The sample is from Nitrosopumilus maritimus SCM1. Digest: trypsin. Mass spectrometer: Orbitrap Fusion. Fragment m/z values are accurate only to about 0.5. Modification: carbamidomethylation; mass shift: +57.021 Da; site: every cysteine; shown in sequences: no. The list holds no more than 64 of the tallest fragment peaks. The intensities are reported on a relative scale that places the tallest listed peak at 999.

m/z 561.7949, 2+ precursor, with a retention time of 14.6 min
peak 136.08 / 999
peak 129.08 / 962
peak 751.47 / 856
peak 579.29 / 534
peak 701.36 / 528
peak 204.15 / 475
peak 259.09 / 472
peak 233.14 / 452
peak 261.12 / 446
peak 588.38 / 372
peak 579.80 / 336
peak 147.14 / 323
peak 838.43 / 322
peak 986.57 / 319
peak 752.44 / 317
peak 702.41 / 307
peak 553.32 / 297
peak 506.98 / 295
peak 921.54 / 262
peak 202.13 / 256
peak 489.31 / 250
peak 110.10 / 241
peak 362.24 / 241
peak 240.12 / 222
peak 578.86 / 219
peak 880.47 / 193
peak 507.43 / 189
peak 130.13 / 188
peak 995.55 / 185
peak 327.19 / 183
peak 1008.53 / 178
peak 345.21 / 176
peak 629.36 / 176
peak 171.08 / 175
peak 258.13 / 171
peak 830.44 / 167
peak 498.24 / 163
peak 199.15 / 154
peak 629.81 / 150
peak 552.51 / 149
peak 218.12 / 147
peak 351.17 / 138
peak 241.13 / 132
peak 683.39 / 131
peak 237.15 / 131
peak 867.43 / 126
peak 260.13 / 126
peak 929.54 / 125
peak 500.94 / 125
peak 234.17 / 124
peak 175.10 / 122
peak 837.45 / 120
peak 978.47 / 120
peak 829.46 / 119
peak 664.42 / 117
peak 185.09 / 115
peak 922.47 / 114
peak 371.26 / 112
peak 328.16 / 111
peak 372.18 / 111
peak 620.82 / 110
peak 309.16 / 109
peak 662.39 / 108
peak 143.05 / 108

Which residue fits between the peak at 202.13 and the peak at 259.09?
The separation is 56.96, consistent with glycine (G) at residue mass 57.02.

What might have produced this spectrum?
#1 SNGIYGAEIAK (confidence 99%)

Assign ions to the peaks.
  147.14 y1
  218.12 y2
  588.38 y6
  751.47 y7
  921.54 y9
  202.13 b2
  259.09 b3
  372.18 b4
  129.08 y1-H2O
  185.09 b2-NH3
  136.08 immonium Y
  752.44 y7 M+1
  922.47 y9 M+1

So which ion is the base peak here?
m/z 136.08: immonium Y, the immonium ion of tyrosine.